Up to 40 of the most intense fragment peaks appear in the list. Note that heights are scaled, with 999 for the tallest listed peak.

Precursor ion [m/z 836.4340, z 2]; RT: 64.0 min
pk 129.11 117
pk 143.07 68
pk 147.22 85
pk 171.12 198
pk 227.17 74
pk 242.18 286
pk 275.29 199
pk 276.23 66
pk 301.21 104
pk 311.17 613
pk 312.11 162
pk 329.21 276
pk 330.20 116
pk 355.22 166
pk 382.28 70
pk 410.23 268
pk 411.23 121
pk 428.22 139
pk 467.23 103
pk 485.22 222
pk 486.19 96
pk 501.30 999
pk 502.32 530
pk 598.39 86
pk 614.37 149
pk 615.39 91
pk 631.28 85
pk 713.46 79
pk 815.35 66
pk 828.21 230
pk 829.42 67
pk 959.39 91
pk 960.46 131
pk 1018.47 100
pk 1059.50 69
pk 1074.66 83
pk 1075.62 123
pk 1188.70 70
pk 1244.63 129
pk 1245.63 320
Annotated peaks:
| m/z | ion |
|---|---|
| 147.22 | y1 +K |
| 275.29 | y2 +K |
| 501.30 | y4 +PE |
| 614.37 | y5 +I |
| 713.46 | y6 +V |
| 1074.66 | y9 +DDM |
| 1244.63 | y11 +GI |
| 171.12 | b2 +[Delta:H(2)C(2)]-SG |
| 242.18 | b3 +A |
| 329.21 | b4 +S |
| 428.22 | b5 +V |
| 485.22 | b6 +G |
| 598.39 | b7 +I |
| 959.39 | b10 +DDM |
| 129.11 | y1-H2O |
| 311.17 | b4-H2O |
| 410.23 | b5-H2O |
| 467.23 | b6-H2O |
| 143.07 | a2 |
| 301.21 | a4 |
| 486.19 | b6 isotope |
Putative IDs:
1. [Delta:H(2)C(2)]-SGASVGIDDMVIPEKK	90%
PTMs: an acetaldehyde adduct on the N-terminus; Monoisotopic mass: 1670.8549 Da; Mass error: -0.9 ppm; Share of listed intensity explained: 62%; Bond coverage: 11 of 15; Order not shown by the fragments: S1-G2, D8-M10, P13-E14

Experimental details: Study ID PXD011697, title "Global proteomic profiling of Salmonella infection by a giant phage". Conditions of this sample: organism: Salmonella enterica serovar Typhimurium; material: cells; medium: M9CA medium with glucose. Enzymatic digestion was performed using trypsin. MS instrument: Orbitrap Fusion Lumos. Expect fragment mass errors of up to 0.5 m/z.